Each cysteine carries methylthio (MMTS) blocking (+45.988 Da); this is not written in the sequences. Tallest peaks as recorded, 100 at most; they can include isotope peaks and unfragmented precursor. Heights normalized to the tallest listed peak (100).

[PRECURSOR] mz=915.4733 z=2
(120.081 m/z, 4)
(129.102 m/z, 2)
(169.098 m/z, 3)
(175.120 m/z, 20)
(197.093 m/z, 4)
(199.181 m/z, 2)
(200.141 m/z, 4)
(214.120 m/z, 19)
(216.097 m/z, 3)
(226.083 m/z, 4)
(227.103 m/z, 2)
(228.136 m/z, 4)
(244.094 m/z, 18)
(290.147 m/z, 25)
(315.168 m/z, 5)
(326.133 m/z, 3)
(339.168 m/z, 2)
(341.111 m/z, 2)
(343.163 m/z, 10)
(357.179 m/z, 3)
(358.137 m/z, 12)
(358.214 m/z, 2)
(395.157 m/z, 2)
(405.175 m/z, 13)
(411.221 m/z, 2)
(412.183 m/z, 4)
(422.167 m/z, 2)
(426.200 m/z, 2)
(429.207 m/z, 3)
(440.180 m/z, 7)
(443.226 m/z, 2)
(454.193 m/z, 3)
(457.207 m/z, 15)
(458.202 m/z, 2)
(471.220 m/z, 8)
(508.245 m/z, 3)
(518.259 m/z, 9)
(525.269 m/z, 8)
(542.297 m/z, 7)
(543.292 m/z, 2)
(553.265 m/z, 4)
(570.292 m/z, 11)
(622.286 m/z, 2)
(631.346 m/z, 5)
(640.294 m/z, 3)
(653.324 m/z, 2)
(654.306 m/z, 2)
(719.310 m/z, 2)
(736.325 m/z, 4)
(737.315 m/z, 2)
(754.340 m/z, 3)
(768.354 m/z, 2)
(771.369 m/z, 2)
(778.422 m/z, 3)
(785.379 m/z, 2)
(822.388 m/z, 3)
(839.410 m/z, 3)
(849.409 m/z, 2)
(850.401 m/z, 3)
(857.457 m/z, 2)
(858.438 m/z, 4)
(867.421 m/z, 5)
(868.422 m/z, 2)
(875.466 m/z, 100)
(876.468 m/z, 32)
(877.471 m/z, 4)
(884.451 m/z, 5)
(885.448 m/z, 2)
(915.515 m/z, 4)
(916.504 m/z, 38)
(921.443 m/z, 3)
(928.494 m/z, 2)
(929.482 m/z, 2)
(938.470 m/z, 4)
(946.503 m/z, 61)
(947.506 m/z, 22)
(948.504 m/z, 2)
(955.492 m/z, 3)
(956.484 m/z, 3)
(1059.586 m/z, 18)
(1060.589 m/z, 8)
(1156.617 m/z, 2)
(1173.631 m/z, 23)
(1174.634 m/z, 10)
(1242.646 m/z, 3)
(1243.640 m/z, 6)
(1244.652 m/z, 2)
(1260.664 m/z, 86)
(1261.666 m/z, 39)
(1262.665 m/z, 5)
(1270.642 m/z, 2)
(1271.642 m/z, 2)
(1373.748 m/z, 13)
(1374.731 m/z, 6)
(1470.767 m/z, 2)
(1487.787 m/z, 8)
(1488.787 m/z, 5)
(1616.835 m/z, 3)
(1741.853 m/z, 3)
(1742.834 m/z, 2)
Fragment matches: 175.120 -> y1 +R; 290.147 -> y2 +D; 405.175 -> y3 +D; 518.259 -> y4 +I; 631.346 -> y5 +L; 875.466 -> y7 +PF; 946.503 -> y8 +A; 1059.586 -> y9 +L; 1173.631 -> y10 +N; 1260.664 -> y11 +S; 1373.748 -> y12 +I; 1487.787 -> y13 +N; 1616.835 -> y14 +E; 214.120 -> b2 +VN; 343.163 -> b3 +E; 457.207 -> b4 +N; 570.292 -> b5 +I; 771.369 -> b7 +SN; 884.451 -> b8 +L; 955.492 -> b9 +A; 857.457 -> y7-H2O; 858.438 -> y7-NH3; 928.494 -> y8-H2O; 929.482 -> y8-NH3; 1242.646 -> y11-H2O; 1243.640 -> y11-NH3; 1470.767 -> y13-NH3; 197.093 -> b2-NH3; 326.133 -> b3-NH3; 440.180 -> b4-NH3; 553.265 -> b5-NH3; 640.294 -> b6-NH3; 754.340 -> b7-NH3; 867.421 -> b8-NH3; 938.470 -> b9-NH3; 315.168 -> a3; 542.297 -> a5; 169.098 -> int(AP); 200.141 -> int(NI-CO); 216.097 -> int(NE-CO); 226.083 -> int(NE-H2O); 228.136 -> int(NI); 244.094 -> int(NE); 339.168 -> int(ENI-H2O); 357.179 -> int(ENI); 358.137 -> int(NEN); 358.214 -> int(PFL); 471.220 -> int(NENI); 120.081 -> immonium F; 868.422 -> b8-NH3+i; 876.468 -> y7+i; 877.471 -> y7+2i; 885.448 -> b8+i; 947.506 -> y8+i; 948.504 -> y8+2i; 1060.589 -> y9+i; 1174.634 -> y10+i; 1244.652 -> y11-NH3+i; 1261.666 -> y11+i; 1262.665 -> y11+2i; 1488.787 -> y13+i
Proposed peptide: VNENISNLAPFLIDDR, probability 99%
Formula: C80H128N22O27 | Calculated monoisotopic mass: 1828.9319 Da | Matched intensity: 84% | Backbone bonds with an ion: 13 of 15 | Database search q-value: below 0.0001 | Protein: Tyrosine--tRNA ligase, mitochondrial (MSY1, P48527) | Measured neutral mass: 1828.932 Da

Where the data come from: Taxon: Saccharomyces cerevisiae. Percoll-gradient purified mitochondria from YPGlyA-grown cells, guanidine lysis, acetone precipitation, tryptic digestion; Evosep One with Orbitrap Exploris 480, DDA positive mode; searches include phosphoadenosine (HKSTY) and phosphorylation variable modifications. Conditions of this sample: material: mitochondria; method: Orbitrap Exploris 480, DDA positive mode. Digestion: trypsin.